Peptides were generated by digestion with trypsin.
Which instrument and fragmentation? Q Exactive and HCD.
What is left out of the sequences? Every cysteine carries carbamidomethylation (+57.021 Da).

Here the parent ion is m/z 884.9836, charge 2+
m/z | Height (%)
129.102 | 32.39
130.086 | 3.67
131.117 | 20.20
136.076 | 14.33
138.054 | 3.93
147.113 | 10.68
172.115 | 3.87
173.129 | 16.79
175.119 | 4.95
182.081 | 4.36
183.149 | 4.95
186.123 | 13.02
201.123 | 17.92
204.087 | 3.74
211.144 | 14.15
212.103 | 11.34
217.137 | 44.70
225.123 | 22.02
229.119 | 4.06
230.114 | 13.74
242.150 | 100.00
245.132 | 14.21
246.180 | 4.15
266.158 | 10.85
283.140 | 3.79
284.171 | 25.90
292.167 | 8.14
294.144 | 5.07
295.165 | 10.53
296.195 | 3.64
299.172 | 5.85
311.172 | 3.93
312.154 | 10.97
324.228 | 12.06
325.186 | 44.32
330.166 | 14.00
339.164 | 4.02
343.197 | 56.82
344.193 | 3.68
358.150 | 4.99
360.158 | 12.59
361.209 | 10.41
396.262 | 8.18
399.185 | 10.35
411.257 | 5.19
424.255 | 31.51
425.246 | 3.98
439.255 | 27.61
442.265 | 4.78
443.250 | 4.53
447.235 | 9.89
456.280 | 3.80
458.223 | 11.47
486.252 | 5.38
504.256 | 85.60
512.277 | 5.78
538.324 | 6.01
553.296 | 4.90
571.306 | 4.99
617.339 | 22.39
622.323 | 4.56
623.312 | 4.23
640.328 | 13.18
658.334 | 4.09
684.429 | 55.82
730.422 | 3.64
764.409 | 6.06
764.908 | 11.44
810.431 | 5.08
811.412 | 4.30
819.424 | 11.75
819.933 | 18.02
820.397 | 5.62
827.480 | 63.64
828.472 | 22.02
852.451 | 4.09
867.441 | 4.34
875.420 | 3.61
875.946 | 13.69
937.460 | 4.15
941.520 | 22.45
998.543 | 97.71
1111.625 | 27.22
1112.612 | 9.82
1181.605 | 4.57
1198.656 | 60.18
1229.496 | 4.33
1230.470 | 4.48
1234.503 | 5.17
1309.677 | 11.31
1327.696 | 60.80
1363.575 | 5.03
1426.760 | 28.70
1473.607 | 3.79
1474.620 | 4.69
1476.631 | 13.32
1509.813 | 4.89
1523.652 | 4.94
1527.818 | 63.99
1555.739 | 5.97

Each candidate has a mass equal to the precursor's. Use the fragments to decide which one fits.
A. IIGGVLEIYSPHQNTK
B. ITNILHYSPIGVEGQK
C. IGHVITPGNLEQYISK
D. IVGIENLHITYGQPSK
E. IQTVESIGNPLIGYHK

E (IQTVESIGNPLIGYHK).

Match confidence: secure
Peaks accounted for: 129.102 y1-H2O; 130.086 y1-NH3; 136.076 imm. Y; 147.113 y1; 173.129 internal TV-CO; 183.149 internal PL-CO; 201.123 internal TV; 211.144 internal PL; 212.103 internal NP; 225.123 b2-NH3; 229.119 internal VE; 230.114 internal QT; 242.150 b2; 266.158 y2-H2O; 284.171 y2; 312.154 internal TVE-H2O; 324.228 internal PLI; 325.186 b3-H2O; 330.166 internal TVE; 343.197 b3; 358.150 internal GYH; 424.255 b4-H2O; 425.246 b4-NH3; 442.265 b4; 447.235 y3; 458.223 internal QTVE; 504.256 y4; 553.296 b5-H2O; 571.306 b5; 617.339 y5; 640.328 b6-H2O; 658.334 b6; 730.422 y6; 764.409 y14^2+; 810.431 b8-H2O; 811.412 b8-NH3; 819.424 y15-H2O^2+; 819.933 y15-NH3^2+; 827.480 y7; 941.520 y8; 998.543 y9; 1111.625 y10; 1198.656 y11; 1309.677 y12-H2O; 1327.696 y12; 1426.760 y13; 1509.813 y14-H2O; 1527.818 y14